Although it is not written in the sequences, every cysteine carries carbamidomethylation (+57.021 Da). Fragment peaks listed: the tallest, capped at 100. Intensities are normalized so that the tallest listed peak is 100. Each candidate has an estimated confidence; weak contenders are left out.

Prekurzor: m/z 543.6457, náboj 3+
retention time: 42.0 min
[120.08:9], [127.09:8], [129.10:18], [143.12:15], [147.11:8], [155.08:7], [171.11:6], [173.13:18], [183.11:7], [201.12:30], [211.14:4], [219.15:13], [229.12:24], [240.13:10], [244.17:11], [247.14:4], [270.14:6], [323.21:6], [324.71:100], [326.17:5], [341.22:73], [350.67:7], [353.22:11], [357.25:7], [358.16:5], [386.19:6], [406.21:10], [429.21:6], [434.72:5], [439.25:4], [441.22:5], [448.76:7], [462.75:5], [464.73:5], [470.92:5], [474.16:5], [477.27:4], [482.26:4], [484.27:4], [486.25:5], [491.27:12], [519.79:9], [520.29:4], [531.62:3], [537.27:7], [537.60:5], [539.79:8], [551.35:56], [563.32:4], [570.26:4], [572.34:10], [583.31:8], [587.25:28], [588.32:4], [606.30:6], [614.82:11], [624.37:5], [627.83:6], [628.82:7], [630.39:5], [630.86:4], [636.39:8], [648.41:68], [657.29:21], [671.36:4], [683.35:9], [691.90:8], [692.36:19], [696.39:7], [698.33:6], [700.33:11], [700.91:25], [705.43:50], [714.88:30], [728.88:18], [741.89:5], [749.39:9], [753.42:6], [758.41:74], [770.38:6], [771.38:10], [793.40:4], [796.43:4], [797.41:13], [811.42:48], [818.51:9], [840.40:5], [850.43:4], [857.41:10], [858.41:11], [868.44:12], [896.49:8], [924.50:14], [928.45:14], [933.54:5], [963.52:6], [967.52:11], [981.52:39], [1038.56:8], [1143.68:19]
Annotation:
- 127.09: int(GP-CO)
- 129.10: y1-H2O
- 147.11: y1
- 155.08: int(GP)
- 171.11: y3^2
- 201.12: a2
- 211.14: int(PL)
- 229.12: b2
- 244.17: y2
- 323.21: y3-H2O
- 324.71: y6^2
- 326.17: int(PLD)
- 341.22: y3
- 353.22: y7^2
- 358.16: b3
- 406.21: b7^2
- 439.25: int(PLDL)
- 462.75: b8^2
- 482.26: b9-H2O^2
- 486.25: b4
- 491.27: b9^2
- 539.79: b10^2
- 551.35: y5
- 572.34: y11^2
- 583.31: b5
- 588.32: b11^2
- 636.39: y12^2
- 648.41: y6
- 691.90: y13-H2O^2
- 696.39: b6
- 700.91: y13^2
- 705.43: y7
- 793.40: b7-H2O
- 811.42: b7
- 818.51: y8
- 924.50: b8
- 933.54: y9
- 963.52: b9-H2O
- 981.52: b9
- 1143.68: y11
Likeliest peptide: LDEKPLDLGPPLPPK (0.99)
Modifications: none
Molecular formula: C76H125N17O22
Calculated mass: 1627.9185 Da
Mass error: -2.0 ppm
Backbone bonds with an ion: 13 of 14

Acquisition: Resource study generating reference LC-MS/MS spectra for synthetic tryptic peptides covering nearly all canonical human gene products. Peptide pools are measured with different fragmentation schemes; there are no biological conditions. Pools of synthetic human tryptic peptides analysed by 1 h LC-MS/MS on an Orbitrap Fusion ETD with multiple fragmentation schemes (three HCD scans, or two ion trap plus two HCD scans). Sample details: run type: standard. Fragmentation: HCD. The peptides are synthetic standards.